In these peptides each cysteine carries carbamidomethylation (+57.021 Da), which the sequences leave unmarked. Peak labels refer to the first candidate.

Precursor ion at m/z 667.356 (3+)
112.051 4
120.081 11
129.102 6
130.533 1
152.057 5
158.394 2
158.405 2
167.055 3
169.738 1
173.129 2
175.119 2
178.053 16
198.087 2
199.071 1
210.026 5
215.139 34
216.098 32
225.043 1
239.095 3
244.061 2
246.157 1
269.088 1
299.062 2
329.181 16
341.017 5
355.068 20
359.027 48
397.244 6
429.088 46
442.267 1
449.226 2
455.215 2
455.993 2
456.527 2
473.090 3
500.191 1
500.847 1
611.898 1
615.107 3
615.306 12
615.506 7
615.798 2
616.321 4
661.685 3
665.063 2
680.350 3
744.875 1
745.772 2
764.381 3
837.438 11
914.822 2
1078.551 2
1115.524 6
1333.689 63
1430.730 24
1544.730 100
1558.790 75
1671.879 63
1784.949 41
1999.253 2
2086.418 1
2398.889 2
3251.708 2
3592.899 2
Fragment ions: y1+ at 175.119, y11++ at 616.321, y12++ at 680.350, y13+ at 1430.730, y14+ at 1558.790, y15+ at 1671.879, y16+ at 1784.949, b2+ at 216.098, b3+ at 329.181, b4+ at 442.267, b2-H2O+ at 198.087, b2-NH3+ at 199.071, p-NH3+++ at 661.685
Candidate sequences:
1. TNIIQAQTRVEAAQATER - 90%
Modifications: none
Calculated mass: 1999.0447 Da
Intensity explained: 37%
Cleavages seen: 7 of 17
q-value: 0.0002
Source protein: Uncharacterized protein YhiI (yhiI, P37626)
Species: Escherichia coli
Measured neutral mass: 1999.046 Da
Stretches of unproven order: T1-N2, T8-E17

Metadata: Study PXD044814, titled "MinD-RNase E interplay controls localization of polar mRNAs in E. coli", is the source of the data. This sample is of Escherichia coli origin. Sample conditions: strain: chi1488 (minicell-producing); material: minicells (cell poles); extract: anti-GFP pull-down of MS2-GFP-bound RNA, on-bead tryptic digest. Digestion was done with trypsin. Recorded on Q Exactive Plus. Note that fragments of known charge are reported as if singly charged.